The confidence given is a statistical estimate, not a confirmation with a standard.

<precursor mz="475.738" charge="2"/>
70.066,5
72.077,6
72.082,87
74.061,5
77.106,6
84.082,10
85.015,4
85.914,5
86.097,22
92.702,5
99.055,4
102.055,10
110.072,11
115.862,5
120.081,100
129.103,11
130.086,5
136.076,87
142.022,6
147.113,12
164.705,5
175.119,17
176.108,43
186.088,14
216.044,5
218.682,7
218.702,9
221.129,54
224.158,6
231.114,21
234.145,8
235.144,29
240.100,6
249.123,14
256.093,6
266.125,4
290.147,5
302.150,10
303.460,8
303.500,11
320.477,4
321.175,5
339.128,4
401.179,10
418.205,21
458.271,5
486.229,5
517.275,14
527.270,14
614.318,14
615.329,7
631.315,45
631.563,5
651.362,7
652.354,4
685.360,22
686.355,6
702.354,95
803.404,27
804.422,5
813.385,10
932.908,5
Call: FTANVNER
Confidence: secure
Other contenders: none
Share of listed intensity explained: 53%
Bond coverage: 6 of 7
Protein match: RH18867p (CG13886, Q8IGH5)
Measured neutral mass: 949.461 Da
Labelled peaks:
70.066,5 unknown
72.077,6 unknown
72.082,87 imm. V
74.061,5 imm. T
77.106,6 unknown
84.082,10 unknown
85.015,4 unknown
85.914,5 unknown
86.097,22 unknown
92.702,5 unknown
99.055,4 unknown
102.055,10 imm. E
110.072,11 unknown
115.862,5 unknown
120.081,100 imm. F
129.103,11 unknown
130.086,5 unknown
136.076,87 unknown
142.022,6 unknown
147.113,12 unknown
164.705,5 unknown
175.119,17 y1
176.108,43 unknown
186.088,14 AN internal
216.044,5 unknown
218.682,7 unknown
218.702,9 unknown
221.129,54 a2
224.158,6 unknown
231.114,21 b2-H2O
234.145,8 unknown
235.144,29 unknown
240.100,6 unknown
249.123,14 b2
256.093,6 unknown
266.125,4 unknown
290.147,5 unknown
302.150,10 b3-H2O
303.460,8 unknown
303.500,11 unknown
320.477,4 unknown
321.175,5 unknown
339.128,4 unknown
401.179,10 y3-NH3
418.205,21 y3
458.271,5 unknown
486.229,5 unknown
517.275,14 y4
527.270,14 unknown
614.318,14 unknown
615.329,7 unknown
631.315,45 y5
631.563,5 unknown
651.362,7 unknown
652.354,4 unknown
685.360,22 unknown
686.355,6 unknown
702.354,95 y6
803.404,27 y7
804.422,5 unknown
813.385,10 unknown
932.908,5 unknown

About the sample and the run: The sample derives from Drosophila melanogaster. The sample: material: cultured cells; medium: Schneider's Drosophila medium; time: 48 h. For digestion, trypsin was used. Run on Q Exactive HF, fragmented with HCD.